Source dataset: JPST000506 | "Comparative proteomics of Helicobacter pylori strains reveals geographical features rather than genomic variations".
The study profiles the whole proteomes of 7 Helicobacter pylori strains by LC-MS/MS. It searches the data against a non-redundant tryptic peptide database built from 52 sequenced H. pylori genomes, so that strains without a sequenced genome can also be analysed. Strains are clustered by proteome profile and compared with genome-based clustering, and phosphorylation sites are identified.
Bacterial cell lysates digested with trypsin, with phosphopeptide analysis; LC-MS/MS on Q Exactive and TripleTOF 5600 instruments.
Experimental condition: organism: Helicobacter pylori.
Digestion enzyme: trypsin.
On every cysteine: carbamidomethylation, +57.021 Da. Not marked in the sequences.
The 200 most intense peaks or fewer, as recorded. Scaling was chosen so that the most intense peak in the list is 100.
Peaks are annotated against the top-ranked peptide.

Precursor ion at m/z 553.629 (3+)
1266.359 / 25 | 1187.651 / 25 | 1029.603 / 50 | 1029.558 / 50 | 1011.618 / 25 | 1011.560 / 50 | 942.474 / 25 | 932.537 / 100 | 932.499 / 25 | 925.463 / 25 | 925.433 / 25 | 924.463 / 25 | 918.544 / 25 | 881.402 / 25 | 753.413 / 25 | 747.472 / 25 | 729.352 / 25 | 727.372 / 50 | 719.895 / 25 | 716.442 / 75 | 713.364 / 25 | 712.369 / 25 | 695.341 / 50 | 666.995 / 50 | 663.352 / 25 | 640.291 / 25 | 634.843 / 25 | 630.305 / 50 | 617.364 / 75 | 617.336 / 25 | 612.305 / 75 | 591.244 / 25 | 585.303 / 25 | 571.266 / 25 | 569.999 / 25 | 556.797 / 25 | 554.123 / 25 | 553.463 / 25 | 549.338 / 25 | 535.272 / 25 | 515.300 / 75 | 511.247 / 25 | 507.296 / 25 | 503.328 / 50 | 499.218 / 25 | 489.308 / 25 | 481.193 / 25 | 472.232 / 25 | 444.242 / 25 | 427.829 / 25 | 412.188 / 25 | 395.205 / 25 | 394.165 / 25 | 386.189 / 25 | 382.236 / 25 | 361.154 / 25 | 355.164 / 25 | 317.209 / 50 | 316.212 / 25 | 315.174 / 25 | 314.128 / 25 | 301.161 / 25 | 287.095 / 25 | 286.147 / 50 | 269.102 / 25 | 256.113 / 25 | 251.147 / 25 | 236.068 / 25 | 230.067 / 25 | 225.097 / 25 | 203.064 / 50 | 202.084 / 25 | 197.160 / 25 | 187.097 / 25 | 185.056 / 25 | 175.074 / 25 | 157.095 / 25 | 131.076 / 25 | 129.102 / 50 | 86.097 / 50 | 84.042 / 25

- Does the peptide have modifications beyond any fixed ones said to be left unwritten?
  Negative.

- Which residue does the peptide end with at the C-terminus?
  The residue is lysine (K).

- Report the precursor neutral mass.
  1657.865 Da, which is the difference m/z − 1.00728 multiplied by 3.

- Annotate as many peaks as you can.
  317.209 y3 | 503.328 y5 | 617.364 y6 | 716.442 y7 | 932.499 y9 | 1029.558 y10 | 515.300 y10++ | 1187.651 y12 | 203.064 b2 | 472.232 b5 | 630.305 b7 | 727.372 b8 | 129.102 y1-H2O | 1011.560 y10-H2O | 556.797 y11-H2O++ | 585.303 y12-H2O++ | 634.843 y13-H2O++ | 663.352 y14-H2O++ | 719.895 y15-H2O++ | 185.056 b2-H2O | 355.164 b4-H2O | 511.247 b6-H2O | 612.305 b7-H2O | 925.433 b10-H2O | 175.074 a2 | 444.242 a5 | 84.042 imm(E-H2O) | 86.097 imm(L/I)

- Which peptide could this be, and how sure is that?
  1. SDIGVGTPSEVNSVLGK, 0.99